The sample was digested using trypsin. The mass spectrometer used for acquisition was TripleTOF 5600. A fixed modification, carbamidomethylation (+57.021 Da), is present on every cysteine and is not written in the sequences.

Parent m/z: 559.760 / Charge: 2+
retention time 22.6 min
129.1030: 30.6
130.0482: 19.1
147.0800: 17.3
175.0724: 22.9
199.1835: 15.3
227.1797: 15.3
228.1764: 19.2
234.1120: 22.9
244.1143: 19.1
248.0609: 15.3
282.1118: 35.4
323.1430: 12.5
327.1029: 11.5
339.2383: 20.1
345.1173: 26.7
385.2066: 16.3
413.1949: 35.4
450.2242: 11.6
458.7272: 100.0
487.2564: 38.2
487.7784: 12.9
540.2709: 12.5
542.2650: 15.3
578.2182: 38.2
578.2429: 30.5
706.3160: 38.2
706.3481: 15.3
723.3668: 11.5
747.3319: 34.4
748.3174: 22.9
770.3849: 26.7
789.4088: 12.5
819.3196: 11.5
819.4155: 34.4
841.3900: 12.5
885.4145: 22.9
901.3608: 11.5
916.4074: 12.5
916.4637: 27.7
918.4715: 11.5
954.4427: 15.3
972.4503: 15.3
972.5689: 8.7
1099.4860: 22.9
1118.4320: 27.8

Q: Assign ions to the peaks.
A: 234.1120 (y2 +SQ), 578.2182 (y5 +PSC), 706.3160 (y6 +K), 819.4155 (y7 +L), 916.4637 (y8 +P), 458.7272 (y8++), 413.1949 (b4), 885.4145 (b8), 972.4503 (b9 +S), 130.0482 (y1-NH3), 450.2242 (y8-NH3++), 282.1118 (b3-H2O), 954.4427 (b9-H2O), 175.0724 (a2), 385.2066 (a4), 339.2383 (int. PLK)

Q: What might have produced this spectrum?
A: DSPLKPSCSQ, probability 99%

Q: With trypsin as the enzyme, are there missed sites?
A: It has none.

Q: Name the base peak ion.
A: m/z 458.7272 corresponds to y8++, i.e. the last 8 residues (PLKPSCSQ), charge 2+.

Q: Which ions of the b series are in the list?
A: b4, b8 and b9.

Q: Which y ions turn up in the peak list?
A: y2, y5, y6, y7 and y8.